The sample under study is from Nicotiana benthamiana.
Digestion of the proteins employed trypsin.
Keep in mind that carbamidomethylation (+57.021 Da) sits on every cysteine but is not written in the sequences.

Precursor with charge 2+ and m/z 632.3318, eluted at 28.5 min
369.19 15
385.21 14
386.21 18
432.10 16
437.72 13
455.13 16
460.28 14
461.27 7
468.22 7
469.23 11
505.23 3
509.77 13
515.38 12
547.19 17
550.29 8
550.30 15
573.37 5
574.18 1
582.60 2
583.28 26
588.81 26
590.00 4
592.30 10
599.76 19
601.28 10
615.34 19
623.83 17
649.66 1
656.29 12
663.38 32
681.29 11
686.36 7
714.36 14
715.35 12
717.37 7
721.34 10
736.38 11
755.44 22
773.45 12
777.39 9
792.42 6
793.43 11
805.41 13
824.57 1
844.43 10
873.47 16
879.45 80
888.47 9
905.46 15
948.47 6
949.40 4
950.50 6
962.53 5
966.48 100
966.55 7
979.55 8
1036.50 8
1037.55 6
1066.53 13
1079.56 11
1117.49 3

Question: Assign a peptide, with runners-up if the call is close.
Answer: SPLSSEIFVER
Posterior probability: 99%
Other possibilities: none found

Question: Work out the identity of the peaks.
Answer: b4 = 385.21 | y3-NH3 = 386.21 | y4 = 550.30 | b6-H2O = 583.28 | y10++ = 588.81 | b6 = 601.28 | y5 = 663.38 | b7 = 714.36 | y6 = 792.42 | y7 = 879.45 | y8-H2O = 948.47 | y8 = 966.48 | y9 = 1079.56

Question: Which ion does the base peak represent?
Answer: The ion observed at m/z 966.48 is y8. It represents the last 8 residues (SSEIFVER), charge 1+.

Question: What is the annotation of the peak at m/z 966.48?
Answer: What appears at m/z 966.48 is y8, namely the last 8 residues (SSEIFVER), charge 1+.

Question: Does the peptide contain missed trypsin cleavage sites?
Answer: Count: 0.

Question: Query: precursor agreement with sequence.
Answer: Calculated m/z: 632.3326; error: -1.3 ppm.